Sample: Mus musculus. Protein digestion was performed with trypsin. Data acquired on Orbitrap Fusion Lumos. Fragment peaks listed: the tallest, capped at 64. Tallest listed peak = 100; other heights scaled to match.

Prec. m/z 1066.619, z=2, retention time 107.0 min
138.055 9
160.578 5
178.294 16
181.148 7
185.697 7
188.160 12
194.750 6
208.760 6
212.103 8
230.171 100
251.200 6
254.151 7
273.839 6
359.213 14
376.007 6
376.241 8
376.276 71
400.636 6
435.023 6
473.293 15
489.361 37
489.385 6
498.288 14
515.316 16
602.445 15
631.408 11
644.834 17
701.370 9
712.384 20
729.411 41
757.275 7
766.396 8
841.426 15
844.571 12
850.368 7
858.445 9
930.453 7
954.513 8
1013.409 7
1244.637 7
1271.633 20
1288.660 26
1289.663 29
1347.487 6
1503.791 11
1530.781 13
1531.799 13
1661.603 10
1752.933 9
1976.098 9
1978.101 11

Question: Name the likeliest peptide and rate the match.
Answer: [TMT6plex]-ERVDELTTDLEILK[TMT6plex]
Match probability: 0.99
Also possible: n/a

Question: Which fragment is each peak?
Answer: 230.171 is intact tag, 359.213 is b1, 376.276 is y1, 489.361 is y2, 498.288 is b2-NH3, 515.316 is b2, 602.445 is y3, 644.834 is b9++, 701.370 is b10++, 712.384 is b4-NH3, 729.411 is b4, 841.426 is b5-NH3, 844.571 is y5, 858.445 is b5, 954.513 is b6-NH3, 1271.633 is b9-NH3, 1288.660 is b9, 1289.663 is b9 13C, 1530.781 is b11

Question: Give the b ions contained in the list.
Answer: b1, b2, b4, b5, b9, b10 and b11.

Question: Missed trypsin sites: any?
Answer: Number missed: 1, directly after R2.